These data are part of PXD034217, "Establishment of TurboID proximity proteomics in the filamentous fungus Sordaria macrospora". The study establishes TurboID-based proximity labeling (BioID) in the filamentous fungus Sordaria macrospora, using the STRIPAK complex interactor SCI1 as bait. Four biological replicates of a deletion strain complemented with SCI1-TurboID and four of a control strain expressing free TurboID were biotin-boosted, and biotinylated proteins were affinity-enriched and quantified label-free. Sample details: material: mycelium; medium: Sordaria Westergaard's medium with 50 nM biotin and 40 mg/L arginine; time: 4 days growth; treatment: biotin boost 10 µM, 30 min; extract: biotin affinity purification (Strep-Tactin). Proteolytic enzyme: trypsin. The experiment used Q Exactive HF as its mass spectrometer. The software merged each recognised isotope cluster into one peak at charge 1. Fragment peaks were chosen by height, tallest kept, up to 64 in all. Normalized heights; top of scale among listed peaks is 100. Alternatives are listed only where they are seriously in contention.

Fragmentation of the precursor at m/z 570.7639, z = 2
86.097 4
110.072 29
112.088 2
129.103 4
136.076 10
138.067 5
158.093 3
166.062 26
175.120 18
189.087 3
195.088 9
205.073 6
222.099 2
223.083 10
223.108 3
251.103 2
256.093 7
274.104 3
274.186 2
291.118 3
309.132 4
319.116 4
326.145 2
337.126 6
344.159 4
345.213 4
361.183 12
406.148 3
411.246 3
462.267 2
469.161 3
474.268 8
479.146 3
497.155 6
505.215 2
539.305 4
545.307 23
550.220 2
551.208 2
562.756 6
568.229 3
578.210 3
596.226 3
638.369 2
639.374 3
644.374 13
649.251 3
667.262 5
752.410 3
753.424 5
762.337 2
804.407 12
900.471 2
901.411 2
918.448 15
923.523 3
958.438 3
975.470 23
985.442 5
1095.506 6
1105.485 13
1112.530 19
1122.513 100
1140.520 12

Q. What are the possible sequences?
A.
1. (+27.99)-HGNC(+57.02)VALGER [90%]

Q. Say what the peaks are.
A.
86.097	imm. L/I
110.072	imm. H
112.088	imm. R-17
138.067	a1
158.093	y1-17
166.062	b1
175.120	y1
195.088	a2
205.073	b2-18
223.083	b2
309.132	a3
319.116	b3-18
337.126	b3
344.159	y3-17
361.183	y3
469.161	a4
474.268	y4
479.146	b4-18
497.155	b4
545.307	y5
568.229	a5
578.210	b5-18
596.226	b5
644.374	y6
649.251	b6-18
667.262	b6
762.337	b7-18
804.407	y7
918.448	y8
958.438	y9-17
975.470	y9
1140.520	prec

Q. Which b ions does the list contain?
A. b1, b2, b3, b4, b5 and b6.